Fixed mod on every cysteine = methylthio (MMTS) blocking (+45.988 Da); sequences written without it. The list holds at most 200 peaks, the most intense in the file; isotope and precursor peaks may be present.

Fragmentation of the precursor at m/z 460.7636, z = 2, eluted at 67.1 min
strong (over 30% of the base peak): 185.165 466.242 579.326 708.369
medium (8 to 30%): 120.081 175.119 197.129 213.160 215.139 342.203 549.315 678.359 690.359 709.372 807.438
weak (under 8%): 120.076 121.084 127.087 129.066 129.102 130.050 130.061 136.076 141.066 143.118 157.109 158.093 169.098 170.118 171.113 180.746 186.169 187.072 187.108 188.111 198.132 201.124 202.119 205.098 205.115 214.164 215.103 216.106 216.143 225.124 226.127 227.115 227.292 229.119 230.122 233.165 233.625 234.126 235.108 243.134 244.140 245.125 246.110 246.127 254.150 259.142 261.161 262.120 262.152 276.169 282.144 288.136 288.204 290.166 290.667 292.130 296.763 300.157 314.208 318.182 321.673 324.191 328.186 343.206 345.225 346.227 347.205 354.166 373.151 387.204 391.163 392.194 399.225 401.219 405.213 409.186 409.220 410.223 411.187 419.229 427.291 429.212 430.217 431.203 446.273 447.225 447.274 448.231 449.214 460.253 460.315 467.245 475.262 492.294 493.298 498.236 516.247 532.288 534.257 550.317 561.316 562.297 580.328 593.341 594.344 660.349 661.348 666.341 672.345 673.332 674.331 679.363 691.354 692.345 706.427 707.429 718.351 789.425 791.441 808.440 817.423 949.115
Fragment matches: 175.119: y1 +R, 262.152: y2 +S, 409.220: y3 +F, 466.242: y4 +G, 233.625: y4²⁺, 579.326: y5 +L, 290.166: y5²⁺, 708.369: y6 +E, 807.438: y7 +V, 213.160: b2 +LV, 342.203: b3 +E, 157.109: y1-H2O, 158.093: y1-NH3, 244.140: y2-H2O, 245.125: y2-NH3, 392.194: y3-NH3, 448.231: y4-H2O, 449.214: y4-NH3, 561.316: y5-H2O, 562.297: y5-NH3, 690.359: y6-H2O, 789.425: y7-H2O, 324.191: b3-H2O, 185.165: a2, 314.208: a3, 143.118: LG-CO internal, 171.113: LG internal, 201.124: VE-CO internal, 205.098: GF internal, 215.139: EL-CO internal, 225.124: EL-H2O internal, 229.119: VE internal, 235.108: FS internal, 243.134: EL internal, 282.144: ELG-H2O internal, 292.130: GFS internal, 300.157: ELG internal, 318.182: LGF internal, 399.225: VELG internal, 405.213: LGFS internal, 447.225: ELGF internal, 120.081: Imm-F, 121.084: Imm-F M+1, 186.169: a2 M+1, 214.164: b2 M+1, 216.143: EL-CO internal M+1, 226.127: EL-H2O internal M+1, 230.122: VE internal M+1, 234.126: y4²⁺ M+1, 246.127: y2-NH3 M+1, 343.206: b3 M+1, 410.223: y3 M+1, 467.245: y4 M+1, 580.328: y5 M+1, 709.372: y6 M+1, 808.440: y7 M+1
Putative IDs: {"LVELGFSR": "99%"}
Modified residues: none; Error: -0.1 ppm; Share of listed intensity explained: 80%; Measured neutral mass: 919.513 Da; Order not fixed by the main ion series: none

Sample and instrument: Taxonomy: Arabidopsis thaliana. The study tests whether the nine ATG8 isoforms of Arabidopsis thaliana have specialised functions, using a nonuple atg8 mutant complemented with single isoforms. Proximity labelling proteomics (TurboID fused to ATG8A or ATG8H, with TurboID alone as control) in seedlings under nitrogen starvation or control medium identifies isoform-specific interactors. Sample conditions: strain: Col-0; material: seedlings, 7-day-old; extract: streptavidin pull-down of biotinylated proteins, on-bead trypsin digest. Proteolysis was carried out with trypsin. The mass spectrometer used was Orbitrap Exploris 480, with HCD as the fragmentation method.